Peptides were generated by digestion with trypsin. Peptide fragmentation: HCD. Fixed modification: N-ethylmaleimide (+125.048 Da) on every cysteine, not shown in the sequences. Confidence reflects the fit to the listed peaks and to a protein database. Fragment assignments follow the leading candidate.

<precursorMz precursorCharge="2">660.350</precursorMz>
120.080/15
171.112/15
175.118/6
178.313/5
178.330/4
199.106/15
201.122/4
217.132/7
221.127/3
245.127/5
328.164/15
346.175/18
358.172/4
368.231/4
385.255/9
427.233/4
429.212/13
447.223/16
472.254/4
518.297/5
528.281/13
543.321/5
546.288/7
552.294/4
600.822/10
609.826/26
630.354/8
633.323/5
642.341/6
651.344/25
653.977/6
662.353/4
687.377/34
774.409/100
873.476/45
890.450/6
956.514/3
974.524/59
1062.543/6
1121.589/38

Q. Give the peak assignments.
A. 175.118 -> y1 +R, 385.255 -> y3 +PL, 543.321 -> y5 +GT, 630.354 -> y6 +S, 687.377 -> y7 +G, 774.409 -> y8 +S, 873.476 -> y9 +V, 974.524 -> y10 +T, 1121.589 -> y11 +F, 609.826 -> y12²⁺ +P, 199.106 -> b2 +TP, 346.175 -> b3 +F, 447.223 -> b4 +T, 546.288 -> b5 +V, 633.323 -> b6 +S, 368.231 -> y3-NH3, 956.514 -> y10-H2O, 552.294 -> y11-H2O²⁺, 600.822 -> y12-H2O²⁺, 328.164 -> b3-H2O, 429.212 -> b4-H2O, 528.281 -> b5-H2O, 171.112 -> a2, 518.297 -> a5, 651.344 -> parent-H2O²⁺, 201.122 -> int(TV), 217.132 -> int(PF-CO), 245.127 -> int(PF), 120.080 -> imm. F

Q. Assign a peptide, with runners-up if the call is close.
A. TPFTVSGSGTPLR
Reliability: 99%
Other contenders: none

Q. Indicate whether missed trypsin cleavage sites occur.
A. Missed cleavages: none.

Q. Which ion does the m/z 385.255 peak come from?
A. The ion observed at m/z 385.255 is y3. It represents the last 3 residues (PLR), charge 1+.

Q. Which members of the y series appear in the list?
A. y1, y3, y5, y6, y7, y8, y9, y10, y11 and y12.